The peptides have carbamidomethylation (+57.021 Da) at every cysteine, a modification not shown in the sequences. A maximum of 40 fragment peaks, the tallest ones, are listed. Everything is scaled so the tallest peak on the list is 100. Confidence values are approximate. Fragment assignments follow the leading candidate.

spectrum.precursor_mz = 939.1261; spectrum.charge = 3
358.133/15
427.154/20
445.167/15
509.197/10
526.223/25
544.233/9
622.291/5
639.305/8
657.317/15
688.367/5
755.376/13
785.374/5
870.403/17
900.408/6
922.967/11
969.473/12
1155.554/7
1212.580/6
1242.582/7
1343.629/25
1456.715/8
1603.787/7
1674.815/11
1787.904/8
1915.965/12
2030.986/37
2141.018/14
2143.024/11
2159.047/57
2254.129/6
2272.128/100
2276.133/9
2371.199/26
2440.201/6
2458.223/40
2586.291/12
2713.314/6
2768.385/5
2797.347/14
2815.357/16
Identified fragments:
358.133: b3+
427.154: b4-H2O+
445.167: b4+
526.223: b5-H2O+
544.233: b5+
639.305: b6-H2O+
657.317: b6+
755.376: y6+
785.374: b7+
870.403: y7+
900.408: b8+
922.967: y16++
969.473: y8+
1155.554: y9+
1212.580: b12+
1242.582: y10+
1343.629: y11+
1456.715: y12+
1603.787: y13+
1674.815: y14+
1787.904: y15+
1915.965: y17+
2030.986: y18+
2141.018: y19-H2O+
2159.047: y19+
2254.129: y20-H2O+
2272.128: y20+
2371.199: y21+
2440.201: y22-H2O+
2458.223: y22+
2586.291: y23+
2815.357: precursor+
Match: NDQSVLQDAGLAFITSWVDTQDHVR (99%)
Monoisotopic mass: 2814.3573 Da; Intensity explained: 90%; Bonds covered: 18 of 24; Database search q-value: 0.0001; From protein: Complement component 4 (LOC115163315, A0A673ZM44); Residues: 632-656; Measured neutral mass: 2814.356 Da; Order not fixed by the main ion series: N1-D2, T20-R25

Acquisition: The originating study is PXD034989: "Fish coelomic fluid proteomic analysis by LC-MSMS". The protease here was trypsin. The spectra were recorded on timsTOF Pro.